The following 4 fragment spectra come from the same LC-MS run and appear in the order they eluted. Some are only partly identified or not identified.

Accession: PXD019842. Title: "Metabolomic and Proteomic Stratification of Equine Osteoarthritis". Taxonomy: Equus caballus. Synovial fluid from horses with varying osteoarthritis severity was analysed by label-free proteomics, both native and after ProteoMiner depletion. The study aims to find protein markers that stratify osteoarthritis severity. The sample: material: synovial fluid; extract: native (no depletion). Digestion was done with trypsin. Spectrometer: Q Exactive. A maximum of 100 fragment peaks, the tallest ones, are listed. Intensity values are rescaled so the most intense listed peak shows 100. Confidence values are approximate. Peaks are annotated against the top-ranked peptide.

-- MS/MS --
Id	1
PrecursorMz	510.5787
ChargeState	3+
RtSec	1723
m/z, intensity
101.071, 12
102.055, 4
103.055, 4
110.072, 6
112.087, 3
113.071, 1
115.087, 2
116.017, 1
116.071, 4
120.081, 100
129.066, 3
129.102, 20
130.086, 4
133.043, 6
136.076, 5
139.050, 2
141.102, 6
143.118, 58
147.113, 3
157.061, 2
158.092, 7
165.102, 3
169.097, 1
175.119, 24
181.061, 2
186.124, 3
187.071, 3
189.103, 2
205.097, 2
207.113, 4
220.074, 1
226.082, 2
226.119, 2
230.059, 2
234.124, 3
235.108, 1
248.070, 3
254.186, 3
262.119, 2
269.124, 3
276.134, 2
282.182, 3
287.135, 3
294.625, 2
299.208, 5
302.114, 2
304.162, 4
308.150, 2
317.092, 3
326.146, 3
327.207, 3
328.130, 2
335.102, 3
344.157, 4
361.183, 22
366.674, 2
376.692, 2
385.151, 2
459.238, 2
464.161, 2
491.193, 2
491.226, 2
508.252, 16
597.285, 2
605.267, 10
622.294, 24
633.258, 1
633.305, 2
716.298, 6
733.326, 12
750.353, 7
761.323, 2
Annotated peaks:
ion	m/z
y1	175.119
y2	304.162
y3	361.183
y4	508.252
y5	622.294
y6	750.353
b2	299.208
b3	459.238
b5	633.305
y1-NH3	158.092
y2-NH3	287.135
y3-NH3	344.157
y4-NH3	491.226
y5-NH3	605.267
y6-NH3	733.326
y6-H2O(2+)	366.674
b2-NH3	282.182
b2-H2O(2+)	141.102
b5-H2O(2+)	308.150
a1	143.118
internal-GE	187.071
internal-FG	205.097
internal-SF-CO	207.113
internal-C(cam)S-CO	220.074
internal-C(cam)S-H2O	230.059
internal-NF-CO	234.124
internal-SF	235.108
internal-C(cam)S	248.070
internal-NF	262.119
internal-FQ	276.134
internal-C(cam)SS-H2O	317.092
internal-C(cam)SS	335.102
imm(Q)	101.071
imm(E)	102.055
imm(R-NH3)	112.087
imm(F)	120.081
imm(C(cam))	133.043
Candidates: {"(cam)-LKC(cam)SSFQNFGER": "tentative", "LK(cam)C(cam)SSFQNFGER": "speculative"}
Measured neutral mass: 1528.714 Da

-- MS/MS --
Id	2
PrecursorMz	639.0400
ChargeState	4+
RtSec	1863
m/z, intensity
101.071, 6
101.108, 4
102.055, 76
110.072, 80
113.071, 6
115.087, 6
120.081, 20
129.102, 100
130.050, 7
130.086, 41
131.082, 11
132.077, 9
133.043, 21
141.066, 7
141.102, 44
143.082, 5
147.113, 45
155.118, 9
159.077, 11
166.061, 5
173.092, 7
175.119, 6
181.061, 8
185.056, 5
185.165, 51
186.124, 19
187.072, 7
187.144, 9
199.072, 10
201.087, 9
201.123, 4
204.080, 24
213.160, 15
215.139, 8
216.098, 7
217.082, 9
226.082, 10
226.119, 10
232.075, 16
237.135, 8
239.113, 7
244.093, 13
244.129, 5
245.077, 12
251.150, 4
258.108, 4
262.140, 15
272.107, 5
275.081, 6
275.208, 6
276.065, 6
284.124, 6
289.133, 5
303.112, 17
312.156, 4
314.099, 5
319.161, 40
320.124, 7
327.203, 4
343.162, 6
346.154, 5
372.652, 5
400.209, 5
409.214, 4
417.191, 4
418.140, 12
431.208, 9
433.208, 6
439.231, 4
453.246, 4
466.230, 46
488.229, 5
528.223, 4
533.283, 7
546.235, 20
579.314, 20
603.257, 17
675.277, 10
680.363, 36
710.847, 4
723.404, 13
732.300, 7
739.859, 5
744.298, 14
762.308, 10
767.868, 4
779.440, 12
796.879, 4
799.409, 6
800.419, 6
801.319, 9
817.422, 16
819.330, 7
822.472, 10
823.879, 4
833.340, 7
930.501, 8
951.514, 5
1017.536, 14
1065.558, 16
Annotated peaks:
ion	m/z
y1	147.113
y2	262.140
y3	319.161
y4	466.230
y5	579.314
y6	680.363
y7	817.422
y7(2+)	409.214
y8	930.501
y9	1017.536
y12(2+)	710.847
y13(2+)	767.868
b1	186.124
b2	346.154
b3	417.191
b4	488.229
b5	603.257
b6	732.300
b7	819.330
y1-H2O	129.102
y1-NH3	130.086
y2-H2O	244.129
y7-H2O	799.409
y7-H2O(2+)	400.209
y14-NH3(2+)	823.879
b7-H2O	801.319
internal-AAD	258.108
internal-C(cam)AA	303.112
internal-FGD	320.124
internal-C(cam)AAD	418.140
internal-LFGD	433.208
internal-SLHT	439.231
imm(K)	101.108
imm(E)	102.055
imm(H)	110.072
imm(F)	120.081
imm(C(cam))	133.043
Candidates: {"(cam)-KC(cam)AADESAENC(cam)DKSLHTLFGDK": "fair", "KC(cam)AADESAE(cam)NC(cam)DKSLHTLFGDK": "speculative", "K(cam)C(cam)AADESAENC(cam)DKSLHTLFGDK": "speculative"}
Protein's organism: Equus caballus; Measured neutral mass: 2552.131 Da

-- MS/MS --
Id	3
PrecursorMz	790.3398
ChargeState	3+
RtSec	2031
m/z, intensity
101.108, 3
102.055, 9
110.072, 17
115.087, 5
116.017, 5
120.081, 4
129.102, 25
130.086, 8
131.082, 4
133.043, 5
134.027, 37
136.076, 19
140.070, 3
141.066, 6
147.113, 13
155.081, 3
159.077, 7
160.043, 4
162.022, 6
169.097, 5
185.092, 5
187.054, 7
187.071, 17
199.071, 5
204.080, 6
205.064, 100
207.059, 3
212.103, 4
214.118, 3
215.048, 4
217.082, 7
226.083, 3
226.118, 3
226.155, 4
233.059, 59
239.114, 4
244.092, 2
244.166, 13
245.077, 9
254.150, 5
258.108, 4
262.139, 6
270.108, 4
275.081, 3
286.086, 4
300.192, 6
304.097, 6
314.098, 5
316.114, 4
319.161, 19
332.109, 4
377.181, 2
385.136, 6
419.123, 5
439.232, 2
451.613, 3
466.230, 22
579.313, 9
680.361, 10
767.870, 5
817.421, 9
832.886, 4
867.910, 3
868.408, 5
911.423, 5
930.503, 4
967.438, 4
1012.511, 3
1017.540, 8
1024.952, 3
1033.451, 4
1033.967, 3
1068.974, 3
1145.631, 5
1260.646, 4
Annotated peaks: none
Candidates: none found
Measured neutral mass: 2367.998 Da

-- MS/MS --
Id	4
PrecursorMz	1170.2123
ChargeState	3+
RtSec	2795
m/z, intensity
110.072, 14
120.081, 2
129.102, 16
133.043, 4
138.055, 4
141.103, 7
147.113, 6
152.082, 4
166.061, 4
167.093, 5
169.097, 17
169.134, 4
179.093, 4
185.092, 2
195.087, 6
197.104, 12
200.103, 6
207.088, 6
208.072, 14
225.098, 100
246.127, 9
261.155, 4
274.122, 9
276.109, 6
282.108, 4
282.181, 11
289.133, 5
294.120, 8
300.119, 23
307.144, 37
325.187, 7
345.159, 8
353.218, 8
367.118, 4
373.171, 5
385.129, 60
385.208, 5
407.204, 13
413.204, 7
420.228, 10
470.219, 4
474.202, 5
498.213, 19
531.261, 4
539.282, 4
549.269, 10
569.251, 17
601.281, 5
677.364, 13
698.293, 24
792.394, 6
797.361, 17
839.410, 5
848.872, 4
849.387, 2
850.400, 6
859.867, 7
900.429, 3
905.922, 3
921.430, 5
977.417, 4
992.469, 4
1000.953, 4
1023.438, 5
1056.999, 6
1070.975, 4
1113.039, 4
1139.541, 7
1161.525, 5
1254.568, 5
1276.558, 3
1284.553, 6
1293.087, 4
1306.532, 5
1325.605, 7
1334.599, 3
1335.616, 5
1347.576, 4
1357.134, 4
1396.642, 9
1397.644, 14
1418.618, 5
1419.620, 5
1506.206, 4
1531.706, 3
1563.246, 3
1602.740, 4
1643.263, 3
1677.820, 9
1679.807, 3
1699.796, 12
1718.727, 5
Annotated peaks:
ion	m/z
y1	147.113
y2	307.144
y3	420.228
y4	549.269
y5	677.364
y6	792.394
y7	921.430
y8	992.469
y9	1139.541
y10	1276.558
y11	1347.576
y12	1418.618
y13	1531.706
y14	1602.740
y15	1699.796
y15(2+)	850.400
y20(2+)	1113.039
y27(2+)	1506.206
b2	225.098
b3	385.129
b4	498.213
b5	569.251
b6	698.293
b7	797.361
b11	1284.553
b12	1397.644
b15(2+)	848.872
y1-H2O	129.102
y2-H2O	289.133
y4-H2O	531.261
b2-H2O	207.088
b3-H2O	367.118
a2	197.104
a4	470.219
internal-PA-CO	141.103
internal-PA	169.097
internal-PS	185.092
internal-C(cam)I-CO	246.127
internal-C(cam)I	274.122
internal-PSD-H2O	282.108
internal-LPA	282.181
internal-PSD	300.119
internal-C(cam)IA	345.159
internal-PALA	353.218
internal-KED	373.171
internal-DLPS	413.204
internal-C(cam)IAE	474.202
imm(H)	110.072
imm(F)	120.081
imm(C(cam))	133.043
y12+i	1419.620
Candidates: {"SHC(cam)IAEVKEDDLPSDLPALAADFAEDKEIC(cam)K, carrying a sodium ion in place of a proton (+21.982 Da) at an undetermined site": "good"}
Protein's organism: Equus caballus; Measured neutral mass: 3507.615 Da